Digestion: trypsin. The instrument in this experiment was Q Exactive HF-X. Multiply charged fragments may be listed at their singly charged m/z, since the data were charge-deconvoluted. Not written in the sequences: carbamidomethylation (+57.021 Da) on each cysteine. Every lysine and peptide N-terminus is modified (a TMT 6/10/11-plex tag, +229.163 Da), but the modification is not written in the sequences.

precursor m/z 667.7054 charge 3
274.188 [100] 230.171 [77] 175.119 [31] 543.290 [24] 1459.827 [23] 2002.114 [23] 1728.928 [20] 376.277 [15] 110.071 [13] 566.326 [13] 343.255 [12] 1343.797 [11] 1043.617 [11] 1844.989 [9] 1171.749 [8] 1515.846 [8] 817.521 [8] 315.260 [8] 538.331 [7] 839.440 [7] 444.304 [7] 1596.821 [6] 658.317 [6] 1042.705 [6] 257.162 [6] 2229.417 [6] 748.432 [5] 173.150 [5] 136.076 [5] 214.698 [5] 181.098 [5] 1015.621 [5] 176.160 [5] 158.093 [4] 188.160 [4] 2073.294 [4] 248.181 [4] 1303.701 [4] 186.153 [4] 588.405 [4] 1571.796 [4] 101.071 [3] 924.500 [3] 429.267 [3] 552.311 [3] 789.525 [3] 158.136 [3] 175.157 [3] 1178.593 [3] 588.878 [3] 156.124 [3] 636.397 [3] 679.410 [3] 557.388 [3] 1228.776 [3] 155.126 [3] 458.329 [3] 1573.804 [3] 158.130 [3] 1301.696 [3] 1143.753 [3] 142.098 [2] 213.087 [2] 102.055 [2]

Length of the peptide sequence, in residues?
Peptide length = 14 residues.

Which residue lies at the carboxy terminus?
Arginine (R).

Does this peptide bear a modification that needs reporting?
None.

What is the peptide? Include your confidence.
LTLKQEGDDGPDVR (0.99)

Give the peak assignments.
y2 274.188, cleaved tag 230.171, y1 175.119, y5 543.290, b1 343.255, b8 1343.797, b6 1171.749, b10 1515.846, a1 315.260, b2 444.304, y6 658.317, b5 1042.705, y2-NH3 257.162, y1-NH3 158.093, immonium Q 101.071, b3 557.388, b7 1228.776, a6 1143.753, immonium E 102.055

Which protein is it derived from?
Rap guanine nucleotide exchange factor 1 (RAPGEF1, Q13905), residues 680 to 693.

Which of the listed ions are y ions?
y1, y2, y5 and y6.

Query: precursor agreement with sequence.
A theoretical m/z of 667.7054 puts the error at 0.0 ppm.